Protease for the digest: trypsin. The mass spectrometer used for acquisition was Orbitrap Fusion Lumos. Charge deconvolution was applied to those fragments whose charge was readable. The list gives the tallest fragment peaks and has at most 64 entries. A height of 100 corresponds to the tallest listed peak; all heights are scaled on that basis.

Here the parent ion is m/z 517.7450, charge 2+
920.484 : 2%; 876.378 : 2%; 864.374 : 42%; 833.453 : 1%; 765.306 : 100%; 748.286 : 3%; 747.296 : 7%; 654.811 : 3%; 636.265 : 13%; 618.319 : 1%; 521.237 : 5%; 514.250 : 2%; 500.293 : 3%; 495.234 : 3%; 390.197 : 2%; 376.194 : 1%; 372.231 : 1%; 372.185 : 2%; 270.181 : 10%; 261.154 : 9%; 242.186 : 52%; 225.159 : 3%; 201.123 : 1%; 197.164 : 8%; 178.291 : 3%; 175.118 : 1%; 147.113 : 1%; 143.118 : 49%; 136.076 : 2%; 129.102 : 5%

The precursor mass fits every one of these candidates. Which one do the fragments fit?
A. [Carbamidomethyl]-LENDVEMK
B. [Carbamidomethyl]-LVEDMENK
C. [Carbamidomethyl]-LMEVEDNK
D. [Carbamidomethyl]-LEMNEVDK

B, namely [Carbamidomethyl]-LVEDMENK. Matches among the b and y ions: 2 for A, 9 for B, 3 for C and 2 for D.

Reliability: fairly confident
Matched peaks:
129.102 y1-H2O
143.118 a1
147.113 y1
242.186 a2
261.154 y2
270.181 b2
372.185 y3-H2O
390.197 y3
514.250 b4
521.237 y4
636.265 y5
747.296 y6-H2O
748.286 y6-NH3
765.306 y6
864.374 y7